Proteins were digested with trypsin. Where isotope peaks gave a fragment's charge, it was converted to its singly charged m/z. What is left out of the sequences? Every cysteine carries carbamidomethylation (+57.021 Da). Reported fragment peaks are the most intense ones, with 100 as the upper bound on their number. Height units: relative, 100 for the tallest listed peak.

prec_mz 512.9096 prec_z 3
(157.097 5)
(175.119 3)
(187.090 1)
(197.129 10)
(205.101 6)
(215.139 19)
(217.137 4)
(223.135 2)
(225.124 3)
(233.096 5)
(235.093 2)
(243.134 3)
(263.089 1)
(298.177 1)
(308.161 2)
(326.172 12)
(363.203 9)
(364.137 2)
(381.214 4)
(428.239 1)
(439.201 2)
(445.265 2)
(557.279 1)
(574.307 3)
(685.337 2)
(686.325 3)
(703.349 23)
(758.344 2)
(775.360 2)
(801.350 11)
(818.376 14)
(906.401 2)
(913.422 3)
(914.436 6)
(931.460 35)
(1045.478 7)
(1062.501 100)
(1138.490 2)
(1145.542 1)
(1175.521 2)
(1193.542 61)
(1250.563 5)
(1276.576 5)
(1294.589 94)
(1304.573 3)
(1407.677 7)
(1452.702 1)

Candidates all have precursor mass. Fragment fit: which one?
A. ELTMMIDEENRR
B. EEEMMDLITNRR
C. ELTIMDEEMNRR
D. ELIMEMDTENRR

It is A, ELTMMIDEENRR. Tally of matched b and y ions: 12 for A, 4 for B, 7 for C and 7 for D.

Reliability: almost certain
Ions assigned: 175.119 -> y1 | 205.101 -> internal TM-CO | 215.139 -> a2 | 223.135 -> y3(2+) | 225.124 -> b2-H2O | 233.096 -> internal TM | 235.093 -> internal MM-CO | 243.134 -> b2 | 263.089 -> internal MM | 326.172 -> b3-H2O | 364.137 -> internal TMM | 428.239 -> y3-NH3 | 445.265 -> y3 | 557.279 -> y4-NH3 | 574.307 -> y4 | 685.337 -> y5-H2O | 686.325 -> y5-NH3 | 703.349 -> y5 | 801.350 -> y6-NH3 | 818.376 -> y6 | 914.436 -> y7-NH3 | 931.460 -> y7 | 1045.478 -> y8-NH3 | 1062.501 -> y8 | 1175.521 -> y9-H2O | 1193.542 -> y9 | 1276.576 -> y10-H2O | 1294.589 -> y10 | 1407.677 -> y11